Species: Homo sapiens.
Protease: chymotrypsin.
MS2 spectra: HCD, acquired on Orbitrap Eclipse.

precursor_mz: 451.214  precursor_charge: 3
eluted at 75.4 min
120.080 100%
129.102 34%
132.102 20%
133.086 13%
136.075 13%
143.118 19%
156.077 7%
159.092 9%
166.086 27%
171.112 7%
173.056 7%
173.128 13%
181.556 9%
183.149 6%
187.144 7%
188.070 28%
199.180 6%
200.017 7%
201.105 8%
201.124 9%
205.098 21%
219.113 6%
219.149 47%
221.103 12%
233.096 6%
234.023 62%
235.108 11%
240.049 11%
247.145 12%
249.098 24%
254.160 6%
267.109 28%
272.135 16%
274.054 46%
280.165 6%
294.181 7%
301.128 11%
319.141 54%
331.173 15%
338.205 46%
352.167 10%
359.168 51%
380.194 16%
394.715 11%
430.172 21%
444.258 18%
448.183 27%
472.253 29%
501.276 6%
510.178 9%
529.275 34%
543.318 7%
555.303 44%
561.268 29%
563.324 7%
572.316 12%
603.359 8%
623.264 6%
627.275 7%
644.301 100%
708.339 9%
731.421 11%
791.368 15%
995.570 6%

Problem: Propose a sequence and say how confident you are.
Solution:
1. RDSLGDFIEHY - very strong, 99%

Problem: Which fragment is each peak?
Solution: Imm-F at 120.080 | Imm-Y at 136.075 | internal-LG-CO at 143.118 | internal-LG at 171.112 | internal-GD at 173.056 | internal-SL-CO at 173.128 | internal-SL at 201.124 | internal-EH-H2O at 249.098 | internal-EH at 267.109 | b2 at 272.135 | y2-H2O at 301.128 | y2 at 319.141 | a3 at 331.173 | b3 at 359.168 | internal-IEH at 380.194 | y3-H2O at 430.172 | a4 at 444.258 | y3 at 448.183 | b4 at 472.253 | a5 at 501.276 | b5 at 529.275 | y4 at 561.268 | b6-NH3 at 627.275 | b6 at 644.301 | y5 at 708.339 | b7 at 791.368

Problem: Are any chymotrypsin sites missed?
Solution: n = 2; after L4 and F7.

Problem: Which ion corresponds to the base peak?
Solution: mz=644.301; ion=b6; description=the first 6 residues (RDSLGD), charge 1+

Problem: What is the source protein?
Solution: Transcriptional regulator protein Pur-beta (PURB, Q96QR8), residues 84 to 94.

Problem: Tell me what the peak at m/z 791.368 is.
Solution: Peak at m/z 791.368, assigned b7: the first 7 residues (RDSLGDF), charge 1+.